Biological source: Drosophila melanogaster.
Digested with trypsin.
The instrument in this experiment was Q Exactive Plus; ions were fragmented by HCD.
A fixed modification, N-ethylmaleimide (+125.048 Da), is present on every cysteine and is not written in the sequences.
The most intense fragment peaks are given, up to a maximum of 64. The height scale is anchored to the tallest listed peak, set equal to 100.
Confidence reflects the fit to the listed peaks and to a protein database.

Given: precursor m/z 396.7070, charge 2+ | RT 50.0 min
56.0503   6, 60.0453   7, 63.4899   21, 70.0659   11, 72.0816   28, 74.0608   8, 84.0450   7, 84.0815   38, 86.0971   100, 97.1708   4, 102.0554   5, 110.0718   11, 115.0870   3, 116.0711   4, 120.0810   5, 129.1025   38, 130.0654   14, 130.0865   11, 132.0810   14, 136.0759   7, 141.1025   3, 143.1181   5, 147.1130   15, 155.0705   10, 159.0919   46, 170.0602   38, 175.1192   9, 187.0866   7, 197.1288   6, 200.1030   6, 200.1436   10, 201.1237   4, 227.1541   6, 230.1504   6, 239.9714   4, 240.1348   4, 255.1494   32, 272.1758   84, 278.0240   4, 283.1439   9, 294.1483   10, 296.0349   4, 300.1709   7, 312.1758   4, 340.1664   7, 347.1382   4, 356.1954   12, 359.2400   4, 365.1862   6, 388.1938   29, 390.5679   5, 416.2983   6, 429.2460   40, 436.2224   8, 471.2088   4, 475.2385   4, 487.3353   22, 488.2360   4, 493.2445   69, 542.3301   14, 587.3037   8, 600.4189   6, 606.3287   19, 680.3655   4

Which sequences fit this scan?
WIGAAM(ox)K (0.99)

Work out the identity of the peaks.
84.0815 is Imm-K-NH3, 86.0971 is Imm-L/I, 129.1025 is y1-H2O, 130.0865 is y1-NH3, 147.1130 is y1, 159.0919 is Imm-W, 200.1030 is internal GAA, 272.1758 is a2, 294.1483 is y2, 300.1709 is b2, 347.1382 is internal GAAM(ox), 365.1862 is y3, 388.1938 is prec-NH3²⁺, 429.2460 is y5-CH4SO, 436.2224 is y4, 493.2445 is y5, 542.3301 is y6-CH4SO, 606.3287 is y6
Probably mixed in: KTEEVIALRK (3+), giving 230.1504 is b2, 416.2983 is y3, 487.3353 is y4, 488.2360 is b4, 587.3037 is b5, 600.4189 is y5